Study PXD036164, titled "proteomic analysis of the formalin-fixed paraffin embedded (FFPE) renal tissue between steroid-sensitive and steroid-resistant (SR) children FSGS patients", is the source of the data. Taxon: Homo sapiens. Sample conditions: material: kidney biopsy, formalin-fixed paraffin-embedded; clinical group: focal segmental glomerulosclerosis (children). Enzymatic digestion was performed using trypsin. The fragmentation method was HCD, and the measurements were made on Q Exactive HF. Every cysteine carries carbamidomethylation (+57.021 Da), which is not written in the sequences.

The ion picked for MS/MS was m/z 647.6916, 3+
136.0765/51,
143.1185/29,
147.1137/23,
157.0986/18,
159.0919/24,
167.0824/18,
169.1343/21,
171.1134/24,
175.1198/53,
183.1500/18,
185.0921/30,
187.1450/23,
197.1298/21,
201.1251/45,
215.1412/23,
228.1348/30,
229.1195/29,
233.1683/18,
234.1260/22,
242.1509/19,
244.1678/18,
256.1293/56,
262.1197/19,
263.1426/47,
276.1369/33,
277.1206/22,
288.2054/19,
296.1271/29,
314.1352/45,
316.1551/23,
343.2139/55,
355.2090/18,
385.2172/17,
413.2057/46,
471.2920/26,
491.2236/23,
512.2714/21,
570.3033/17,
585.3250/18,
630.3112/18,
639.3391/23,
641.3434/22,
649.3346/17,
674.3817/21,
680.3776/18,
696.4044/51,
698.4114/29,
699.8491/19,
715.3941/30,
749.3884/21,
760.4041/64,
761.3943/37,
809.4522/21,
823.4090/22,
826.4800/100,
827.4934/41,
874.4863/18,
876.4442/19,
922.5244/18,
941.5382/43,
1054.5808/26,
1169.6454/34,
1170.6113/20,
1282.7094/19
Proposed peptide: PSEVVFLDDIGANLKPAR
How sure: 99%
PTMs: none | Molecular formula: C87H141N23O27 | Theoretical neutral mass: 1940.0367 Da | Precursor mass error: +8.4 ppm | Bonds covered: 10 of 17 | Neutral mass: 1940.053 Da | Termini: one end was not made by the enzyme | Order not shown by the fragments: P1-S2, D9-I10, G11-K15, P16-A17
Peak labels:
ion	m/z
a2	157.0986
b2-H2O	167.0824
y1	175.1198
b2	185.0921
internal IGA	242.1509
b3-H2O	296.1271
b3	314.1352
y3	343.2139
b4	413.2057
b5	512.2714
y11^2	585.3250
y13^2	715.3941
y8-NH3	809.4522
y8	826.4800
y10	1054.5808
y11	1169.6454
y12	1282.7094